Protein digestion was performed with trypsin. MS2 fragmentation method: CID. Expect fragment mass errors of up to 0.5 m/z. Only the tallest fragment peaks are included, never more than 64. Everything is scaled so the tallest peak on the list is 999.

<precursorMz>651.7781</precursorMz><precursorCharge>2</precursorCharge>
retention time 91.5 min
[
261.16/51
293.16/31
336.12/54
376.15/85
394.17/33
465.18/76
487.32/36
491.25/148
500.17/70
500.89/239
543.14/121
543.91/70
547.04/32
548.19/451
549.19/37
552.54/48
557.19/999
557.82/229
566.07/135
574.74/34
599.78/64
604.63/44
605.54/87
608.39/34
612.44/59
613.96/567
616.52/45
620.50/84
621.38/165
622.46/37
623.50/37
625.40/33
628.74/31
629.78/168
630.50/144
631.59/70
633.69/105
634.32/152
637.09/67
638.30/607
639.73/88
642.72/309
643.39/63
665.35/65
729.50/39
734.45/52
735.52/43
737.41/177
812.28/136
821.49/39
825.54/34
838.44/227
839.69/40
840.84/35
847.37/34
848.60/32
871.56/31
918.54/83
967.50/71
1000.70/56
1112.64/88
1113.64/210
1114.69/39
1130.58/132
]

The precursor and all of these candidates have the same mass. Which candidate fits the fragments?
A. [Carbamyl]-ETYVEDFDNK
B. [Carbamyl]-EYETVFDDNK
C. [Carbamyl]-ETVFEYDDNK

B, which is [Carbamyl]-EYETVFDDNK. Counting the matched b and y ions gives 6 for A, 13 for B and 6 for C.

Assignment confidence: 0.90
Assignments:
  261.16 y2
  336.12 b2
  376.15 y3
  465.18 b3
  491.25 y4
  548.19 b4-H2O
  566.07 y9²⁺ or b4
  638.30 y5
  642.72 parent-H2O²⁺
  665.35 b5
  737.41 y6
  812.28 b6
  821.49 y7-NH3
  838.44 y7
  967.50 y8
  1130.58 y9